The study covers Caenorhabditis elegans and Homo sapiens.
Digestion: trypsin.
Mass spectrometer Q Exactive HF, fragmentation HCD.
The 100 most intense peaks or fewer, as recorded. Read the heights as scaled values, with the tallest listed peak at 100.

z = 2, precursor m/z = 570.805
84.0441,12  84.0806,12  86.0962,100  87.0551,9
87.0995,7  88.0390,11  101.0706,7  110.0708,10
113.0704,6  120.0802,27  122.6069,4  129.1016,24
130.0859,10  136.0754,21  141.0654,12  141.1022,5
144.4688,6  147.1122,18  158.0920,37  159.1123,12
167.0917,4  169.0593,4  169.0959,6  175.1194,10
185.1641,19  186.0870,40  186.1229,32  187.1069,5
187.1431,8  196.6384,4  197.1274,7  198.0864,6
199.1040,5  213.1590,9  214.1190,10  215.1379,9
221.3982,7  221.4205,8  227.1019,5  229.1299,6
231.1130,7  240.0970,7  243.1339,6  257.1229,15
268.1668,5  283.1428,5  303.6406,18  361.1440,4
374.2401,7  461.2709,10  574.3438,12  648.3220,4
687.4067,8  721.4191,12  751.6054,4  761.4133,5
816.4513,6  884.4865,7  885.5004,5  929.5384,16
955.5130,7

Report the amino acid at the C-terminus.
K, that is, lysine.

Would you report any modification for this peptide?
No, none.

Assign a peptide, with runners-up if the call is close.
NAAYFLSNLK 99%

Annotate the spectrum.
m/z 84.0806: immonium K-NH3
m/z 86.0962: immonium L/I
m/z 87.0551: a1+
m/z 87.0995: immonium L/I iso1
m/z 120.0802: immonium F
m/z 129.1016: y1-H2O+
m/z 130.0859: y1-NH3+
m/z 136.0754: immonium Y
m/z 147.1122: y1+
m/z 158.0920: a2+
m/z 169.0593: b2-NH3+
m/z 186.0870: b2+
m/z 229.1299: a3+
m/z 240.0970: b3-NH3+
m/z 257.1229: b3+
m/z 374.2401: y3+
m/z 461.2709: y4+
m/z 721.4191: y6+
m/z 884.4865: y7+
m/z 955.5130: y8+

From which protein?
Centromere protein U (CENPU, Q71F23, Homo sapiens), residues 353 to 362.

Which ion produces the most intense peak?
For m/z 86.0962, the assignment is immonium L/I: the immonium ion of leucine or isoleucine.

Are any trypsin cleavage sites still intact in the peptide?
It has none.

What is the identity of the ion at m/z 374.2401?
m/z: 374.2401 | Ion: y3+ | Description: the last 3 residues (NLK), charge 1+